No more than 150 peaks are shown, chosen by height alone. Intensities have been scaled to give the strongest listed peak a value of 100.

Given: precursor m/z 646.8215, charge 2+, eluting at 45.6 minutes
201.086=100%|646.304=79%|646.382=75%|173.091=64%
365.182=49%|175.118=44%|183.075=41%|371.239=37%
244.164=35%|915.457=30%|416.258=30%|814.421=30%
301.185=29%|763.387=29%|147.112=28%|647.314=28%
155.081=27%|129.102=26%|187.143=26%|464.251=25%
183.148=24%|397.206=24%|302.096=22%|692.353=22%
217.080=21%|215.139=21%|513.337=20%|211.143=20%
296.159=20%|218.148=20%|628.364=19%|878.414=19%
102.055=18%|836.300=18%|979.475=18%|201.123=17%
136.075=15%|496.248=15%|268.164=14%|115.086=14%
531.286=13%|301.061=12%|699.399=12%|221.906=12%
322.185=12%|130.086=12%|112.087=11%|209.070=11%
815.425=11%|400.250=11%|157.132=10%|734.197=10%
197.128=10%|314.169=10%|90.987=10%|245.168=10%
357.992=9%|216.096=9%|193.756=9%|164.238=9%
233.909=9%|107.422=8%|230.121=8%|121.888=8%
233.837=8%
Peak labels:
b2 201.086
a2 173.091
y3 365.182
b2-H2O 183.075
y8-CH4SO 814.421
y3-CH4SO 301.185
y7 763.387
y1 147.112
y1-H2O 129.102
internal LT-CO 187.143
y4 464.251
b4-H2O 397.206
internal DAD 302.096
y6 692.353
internal TD 217.080
internal LT 215.139
y5-CH4SO 513.337
b3-H2O 296.159
y2 218.148
y6-CH4SO 628.364
y8 878.414
a1 102.055
y9 979.475
y2-NH3 201.123
y7-CH4SO 699.399
y1-NH3 130.086
y8-CH4SO 13C 815.425
y4-CH4SO 400.250
internal LT-H2O 197.128
b3 314.169
Top candidate: EALTDADLVM(ox)AK (prob. 0.99)
PTMs: oxidation on M10 | Chemical formula: C54H93N13O21S | Calculated mass: 1291.6330 Da | Source protein: 3-oxoacyl-[acyl-carrier-protein] synthase 2 (fabF, A0A0K2GCE9) | Protein's organism: Nitrospira moscoviensis

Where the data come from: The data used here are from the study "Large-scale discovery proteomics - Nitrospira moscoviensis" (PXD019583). Species sampled: Nitrospira moscoviensis. The sample: run type: fraction series; strain: M-1; genome: NZ_CP011801.1; material: cells; medium: NOB mineral salts medium with nitrite; setting: membrane bioreactor, steady state; extract: soluble protein fraction, high pH reversed-phase fractionated; fraction: high pH fraction 2. The digesting enzyme was trypsin. Instrument = Q Exactive.